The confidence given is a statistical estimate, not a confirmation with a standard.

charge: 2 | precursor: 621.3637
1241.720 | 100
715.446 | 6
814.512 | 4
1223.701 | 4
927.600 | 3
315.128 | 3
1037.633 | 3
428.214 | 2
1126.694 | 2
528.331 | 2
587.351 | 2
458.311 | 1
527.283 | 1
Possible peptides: {"DAQLVKELGLR": "99%"}
Calculated monoisotopic mass: 1240.7139 Da; Mass error: -0.9 ppm; Intensity explained: 95%; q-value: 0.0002; Taxon: Bos taurus; Observed mass: 1240.713 Da; Order not fixed by the main ion series: L8-R11
Fragment assignments:
458.31 → y4
587.35 → y5
715.45 → y6
814.51 → y7
927.60 → y8
528.33 → y9^2
1126.69 → y10
315.13 → b3
428.21 → b4
527.28 → b5
1241.72 → precursor

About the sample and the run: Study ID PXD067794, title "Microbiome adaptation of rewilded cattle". The sample derives from Bos taurus. Sample conditions: material: feces; setting: rewilded free-ranging herd, forest and coastal foraging; extract: microbial cell protein, in-gel tryptic digest. The protein sample was treated with trypsin for digestion. The instrument was timsTOF Pro.